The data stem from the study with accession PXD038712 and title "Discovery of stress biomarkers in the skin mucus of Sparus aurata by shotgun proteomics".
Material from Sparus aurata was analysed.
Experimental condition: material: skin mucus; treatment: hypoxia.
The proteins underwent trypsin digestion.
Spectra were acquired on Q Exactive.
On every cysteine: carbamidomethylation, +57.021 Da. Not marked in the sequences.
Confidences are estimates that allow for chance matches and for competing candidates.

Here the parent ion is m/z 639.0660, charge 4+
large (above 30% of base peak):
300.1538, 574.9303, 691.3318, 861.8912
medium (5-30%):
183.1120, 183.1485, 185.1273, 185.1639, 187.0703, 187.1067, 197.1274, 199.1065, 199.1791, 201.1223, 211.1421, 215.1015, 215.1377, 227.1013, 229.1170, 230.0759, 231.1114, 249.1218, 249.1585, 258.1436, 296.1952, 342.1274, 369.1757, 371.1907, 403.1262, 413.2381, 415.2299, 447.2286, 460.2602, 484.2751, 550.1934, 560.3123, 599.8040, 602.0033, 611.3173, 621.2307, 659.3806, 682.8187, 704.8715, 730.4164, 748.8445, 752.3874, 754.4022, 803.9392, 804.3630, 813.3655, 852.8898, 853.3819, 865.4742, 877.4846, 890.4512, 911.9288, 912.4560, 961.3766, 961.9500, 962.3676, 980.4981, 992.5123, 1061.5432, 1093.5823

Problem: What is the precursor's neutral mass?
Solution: 2552.235 Da, which is the difference m/z − 1.00728 multiplied by 4.

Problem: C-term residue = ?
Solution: R, arginine.

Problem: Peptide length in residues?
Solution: The peptide is 22 residues long.

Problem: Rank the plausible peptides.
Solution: DAIALFTVPEDCPIGLHEDRER, probability 0.99

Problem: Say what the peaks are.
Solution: 183.1120 = internal-TV-H2O, 183.1485 = internal-PI-CO, 185.1273 = internal-AI, 187.0703 = b2, 197.1274 = internal-VP, 199.1065 = internal-PE-CO, 201.1223 = internal-TV, 211.1421 = internal-PI, 227.1013 = internal-PE, 231.1114 = internal-FT-H2O, 249.1218 = internal-FT, 300.1538 = b3, 342.1274 = internal-PED, 371.1907 = b4, 460.2602 = y3, 484.2751 = b5, 574.9303 = y14+++, 611.3173 = y10++, 682.8187 = y11-NH3++, 691.3318 = y11++, 748.8445 = y12++, 804.3630 = y13-H2O++, 813.3655 = y13++, 852.8898 = y14-H2O++, 853.3819 = y14-NH3++, 861.8912 = y14++, 961.9500 = y16++